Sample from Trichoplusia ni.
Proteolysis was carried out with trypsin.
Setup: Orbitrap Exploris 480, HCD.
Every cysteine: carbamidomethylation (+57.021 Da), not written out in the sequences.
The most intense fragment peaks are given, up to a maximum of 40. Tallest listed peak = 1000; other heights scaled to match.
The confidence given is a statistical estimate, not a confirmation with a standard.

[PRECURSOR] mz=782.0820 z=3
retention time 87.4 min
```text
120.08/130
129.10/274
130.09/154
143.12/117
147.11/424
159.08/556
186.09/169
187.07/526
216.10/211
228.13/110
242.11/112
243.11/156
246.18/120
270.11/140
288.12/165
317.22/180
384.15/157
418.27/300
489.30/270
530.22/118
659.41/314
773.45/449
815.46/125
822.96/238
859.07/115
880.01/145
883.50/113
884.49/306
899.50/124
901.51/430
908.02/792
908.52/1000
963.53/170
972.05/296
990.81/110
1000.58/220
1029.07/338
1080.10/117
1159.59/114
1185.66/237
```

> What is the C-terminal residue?
Lysine [K].

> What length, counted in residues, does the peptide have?
The peptide has 23 residues.

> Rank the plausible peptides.
DATNQGLFRGVGQVQNGLATAVK
Chance of being right: 0.99

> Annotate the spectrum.
120.08 (immonium F) | 129.10 (y1-H2O) | 130.09 (y1-NH3) | 147.11 (y1) | 159.08 (a2) | 186.09 (int QG) | 187.07 (b2) | 216.10 (int TN) | 228.13 (int QV) | 243.11 (int NQ) | 246.18 (y2) | 270.11 (b3-H2O) | 288.12 (b3) | 317.22 (y3) | 384.15 (b4-H2O) | 418.27 (y4) | 489.30 (y5) | 530.22 (b5) | 659.41 (y7) | 773.45 (y8) | 822.96 (y16^2) | 883.50 (y9-H2O) | 884.49 (y9-NH3) | 899.50 (y18-NH3^2) | 901.51 (y9) | 908.02 (y18^2) | 908.52 (y18^2+i) | 963.53 (y19-NH3^2) | 972.05 (y19^2) | 1000.58 (y10) | 1029.07 (y20^2) | 1159.59 (b11) | 1185.66 (y12)

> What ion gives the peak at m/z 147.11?
The annotation at m/z 147.11 is y1, which stands for the last residue (K), charge 1+.

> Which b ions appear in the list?
b2, b3, b5 and b11.

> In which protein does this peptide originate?
Trifunctional enzyme subunit alpha, mitochondrial (LOC113493488, A0A7E5VG73), residues 389 to 411.